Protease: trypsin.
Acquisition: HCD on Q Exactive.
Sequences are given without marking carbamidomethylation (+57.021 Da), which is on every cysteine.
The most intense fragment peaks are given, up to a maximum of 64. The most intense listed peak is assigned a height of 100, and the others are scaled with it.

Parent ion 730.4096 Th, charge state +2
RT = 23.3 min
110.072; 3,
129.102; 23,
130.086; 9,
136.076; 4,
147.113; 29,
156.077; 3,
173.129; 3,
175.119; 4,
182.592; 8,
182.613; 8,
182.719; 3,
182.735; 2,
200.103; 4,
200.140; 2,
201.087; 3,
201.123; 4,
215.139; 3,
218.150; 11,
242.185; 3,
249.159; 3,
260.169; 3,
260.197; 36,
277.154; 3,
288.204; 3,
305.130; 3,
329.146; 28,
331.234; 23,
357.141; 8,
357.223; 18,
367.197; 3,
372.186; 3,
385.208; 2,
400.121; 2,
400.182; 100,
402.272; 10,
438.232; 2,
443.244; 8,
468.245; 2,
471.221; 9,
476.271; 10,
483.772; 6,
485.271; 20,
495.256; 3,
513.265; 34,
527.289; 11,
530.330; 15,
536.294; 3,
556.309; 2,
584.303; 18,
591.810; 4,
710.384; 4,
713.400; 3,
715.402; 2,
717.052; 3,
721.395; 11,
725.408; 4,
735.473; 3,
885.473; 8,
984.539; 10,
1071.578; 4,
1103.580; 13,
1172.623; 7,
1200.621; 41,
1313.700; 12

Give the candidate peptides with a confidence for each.
SLRPVTSGSVSELK (very strong, 99%)

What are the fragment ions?
1200.62 b12 | 260.20 y2 | 147.11 y1 | 129.10 y1-H2O | 357.22 b3 | 1103.58 y11 | 1313.70 b13 | 721.40 parent-H2O^2 | 527.29 b11-H2O^2 | 476.27 y4 | 984.54 b10 | 130.09 y1-NH3 | 443.24 b9^2 | 885.47 b9 | 1172.62 a12 | 483.77 b10-H2O^2 | 1071.58 b11 | 201.12 b2 | 591.81 b12-H2O^2 | 536.29 b11^2 | 242.19 y2-H2O | 495.26 y10-NH3^2 | 173.13 a2 | 385.21 internal PVTS